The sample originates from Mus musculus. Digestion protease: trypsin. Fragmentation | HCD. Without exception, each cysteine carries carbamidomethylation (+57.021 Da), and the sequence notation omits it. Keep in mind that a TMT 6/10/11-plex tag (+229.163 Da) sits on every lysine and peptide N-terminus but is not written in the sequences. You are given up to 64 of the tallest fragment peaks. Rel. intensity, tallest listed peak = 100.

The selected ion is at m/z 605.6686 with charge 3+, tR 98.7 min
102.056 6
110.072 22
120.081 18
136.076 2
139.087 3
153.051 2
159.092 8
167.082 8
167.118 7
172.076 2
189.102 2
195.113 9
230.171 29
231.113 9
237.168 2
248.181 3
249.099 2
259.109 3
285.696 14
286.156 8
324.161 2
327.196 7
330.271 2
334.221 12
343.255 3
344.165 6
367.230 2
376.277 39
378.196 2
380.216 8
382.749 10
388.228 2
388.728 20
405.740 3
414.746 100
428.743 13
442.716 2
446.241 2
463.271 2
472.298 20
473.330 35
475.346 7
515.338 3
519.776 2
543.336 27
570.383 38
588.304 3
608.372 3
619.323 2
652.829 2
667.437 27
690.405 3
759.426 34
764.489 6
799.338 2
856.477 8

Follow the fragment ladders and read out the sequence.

Precursor m/z 605.6686, charge 3+, neutral mass 1813.984 Da.

y ladder (C-terminus first), start = water + proton (19.018):
y1 376.277: +357.259 = K(+229.16)
y2 473.330: +97.053 = P
y3 570.383: +97.053 = P
y4 667.437: +97.054 = P
y5 764.489: +97.052 = P
The whole peptide (MH+) lies 1050.50 above the last y ion, matching an unread stretch

b series (read from the N-terminus; start 1.007, a proton):
b1 343.255: +342.248 = L/I with the terminal +229.16
b2 472.298: +129.043 = E
b3 543.336: +71.038 = A
b4 690.405: +147.069 = F

Joining the ladders at b 690.405 and y 764.489: 361.10 = an unread stretch

The steps fix LEAF(361.10 Da)PPPPK, where a mass stands for residues that they leave open. Read L as L or I.

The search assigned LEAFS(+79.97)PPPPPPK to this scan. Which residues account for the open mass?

361.10: S(+79.97)PP, 361.104 by calculation
Calculated mass 1813.979 Da; observed 1813.984 Da.

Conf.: almost certain, 99%
Identified fragments: 102.056 imm. E, 120.081 imm. F, 167.118 int. PP-28, 195.113 int. PP, 230.171 whole tag, 237.168 y2^2+, 285.696 y3^2+, 334.221 y4^2+, 343.255 b1, 376.277 y1, 382.749 y5^2+, 472.298 b2, 473.330 y2, 515.338 a3, 543.336 b3, 570.383 y3, 667.437 y4, 690.405 b4, 759.426 b5-98, 764.489 y5, 856.477 b6-98